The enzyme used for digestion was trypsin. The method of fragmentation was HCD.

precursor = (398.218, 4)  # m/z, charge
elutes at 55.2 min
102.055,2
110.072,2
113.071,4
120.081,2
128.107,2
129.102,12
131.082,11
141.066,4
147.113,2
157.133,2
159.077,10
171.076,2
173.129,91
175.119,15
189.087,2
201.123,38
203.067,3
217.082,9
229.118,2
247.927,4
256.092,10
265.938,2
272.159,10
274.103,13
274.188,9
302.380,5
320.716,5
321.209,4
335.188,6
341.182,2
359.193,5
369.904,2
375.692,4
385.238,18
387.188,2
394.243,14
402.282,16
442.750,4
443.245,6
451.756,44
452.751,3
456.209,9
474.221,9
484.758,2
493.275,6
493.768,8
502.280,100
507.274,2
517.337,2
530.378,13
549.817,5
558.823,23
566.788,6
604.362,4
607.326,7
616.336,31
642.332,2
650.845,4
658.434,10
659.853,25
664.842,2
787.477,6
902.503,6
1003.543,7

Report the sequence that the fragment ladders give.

In neutral form, the 4+ precursor at m/z 398.218 has a mass of 1588.843 Da.

Here is the y series, read from the C-terminus and starting from water plus a proton (19.018):
y1 175.119: +156.101 = R
y2 274.188: +99.069 = V
y3 402.282: +128.094 = K
y4 530.378: +128.096 = K
y5 658.434: +128.056 = Q
y6 787.477: +129.043 = E
y7 902.503: +115.026 = D
y8 1003.543: +101.040 = T
Subtracting the last y ion from MH+: 586.31 = a stretch of undetermined residues

With a proton (1.007) as the starting point, the b ladder from the N-terminus reads:
b2 201.123: +200.116 = a gap that could be L/I + S, or T + V
b3 272.159: +71.036 = A
b4 359.193: +87.034 = S
b5 474.221: +115.028 = D

The complement of y 1003.543 lies 113.09 from b 474.221: L/I

From these steps alone: {200.116}ASDLTDEQKKVR. Any L could be I.

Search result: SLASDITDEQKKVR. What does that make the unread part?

Gap 200.116 -> SL (200.116)
Calculated mass 1588.842 Da; observed 1588.843 Da.

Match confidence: very high, 99%
Peak annotations: 102.06 = immonium E, 131.08 = int AS-28, 141.07 = int AS-18, 159.08 = int AS, 173.13 = a2, 175.12 = y1, 189.09 = int TD-28, 201.12 = b2, 203.07 = int SD, 217.08 = int TD, 229.12 = int DI, 256.09 = int ASD-18, 272.16 = b3, 274.10 = int ASD, 274.19 = y2, 321.21 = y5-17^2, 335.19 = y8^3, 341.18 = b4-18, 359.19 = b4, 385.24 = y6-18^2, 387.19 = int LASD, 394.24 = y6^2, 402.28 = y3, 442.75 = y7-18^2, 443.25 = y7-17^2, 451.76 = y7^2, 456.21 = b5-18, 474.22 = b5, 493.28 = y8-18^2, 493.77 = y8-17^2, 502.28 = y8^2, 530.38 = y4, 549.82 = y9-18^2, 558.82 = y9^2, 607.33 = y10-18^2, 616.34 = y10^2, 650.85 = y11-18^2, 658.43 = y5, 659.85 = y11^2, 787.48 = y6, 902.50 = y7, 1003.54 = y8